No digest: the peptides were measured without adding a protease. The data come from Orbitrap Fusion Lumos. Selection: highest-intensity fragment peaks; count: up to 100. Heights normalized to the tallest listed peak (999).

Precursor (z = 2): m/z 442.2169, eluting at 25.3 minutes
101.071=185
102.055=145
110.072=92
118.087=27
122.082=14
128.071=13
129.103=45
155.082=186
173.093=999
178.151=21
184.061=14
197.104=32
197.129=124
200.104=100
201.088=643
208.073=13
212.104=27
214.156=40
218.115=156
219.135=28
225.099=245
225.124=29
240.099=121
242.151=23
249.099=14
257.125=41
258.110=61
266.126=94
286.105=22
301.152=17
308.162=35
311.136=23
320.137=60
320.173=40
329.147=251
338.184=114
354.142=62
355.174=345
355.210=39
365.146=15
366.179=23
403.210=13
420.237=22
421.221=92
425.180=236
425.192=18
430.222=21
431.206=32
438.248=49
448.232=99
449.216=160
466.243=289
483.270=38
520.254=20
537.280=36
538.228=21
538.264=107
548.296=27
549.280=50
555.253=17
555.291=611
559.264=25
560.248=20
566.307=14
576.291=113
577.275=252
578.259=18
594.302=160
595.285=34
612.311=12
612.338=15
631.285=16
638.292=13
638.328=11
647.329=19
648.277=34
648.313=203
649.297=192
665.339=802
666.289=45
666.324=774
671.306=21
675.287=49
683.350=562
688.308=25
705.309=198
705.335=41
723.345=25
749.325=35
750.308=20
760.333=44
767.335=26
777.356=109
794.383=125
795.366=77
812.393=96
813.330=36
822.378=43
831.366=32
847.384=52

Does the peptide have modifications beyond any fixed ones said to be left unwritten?
No, none to report.

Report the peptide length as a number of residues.
Length: 8 residues.

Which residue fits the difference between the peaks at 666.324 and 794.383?
A gap of 128.059 fits glutamine (Q), residue mass 128.059.

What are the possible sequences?
1) AEQLSHQA (confident, 99%)

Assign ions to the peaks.
mz,ion
101.07,immonium Q
102.06,immonium E
110.07,immonium H
173.09,a2
197.10,internal SH-CO
200.10,y2-H2O
201.09,b2
214.16,internal QL-CO
218.12,y2
225.10,internal SH
240.10,internal EQ-H2O
242.15,internal QL
258.11,internal EQ
266.13,internal HQ
301.15,a3
311.14,b3-H2O
320.17,internal LSH-H2O
329.15,b3
338.18,internal LSH
355.17,y3
425.18,y4-NH3
466.24,internal QLSH
537.28,y5-H2O
538.26,y5-NH3
555.29,y5
638.33,a6
648.31,b6-H2O
649.30,b6-NH3
665.34,y6-H2O
666.32,b6
683.35,y6
777.36,b7-NH3
794.38,b7
795.37,y7-NH3
812.39,y7

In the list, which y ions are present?
y2, y3, y5, y6 and y7.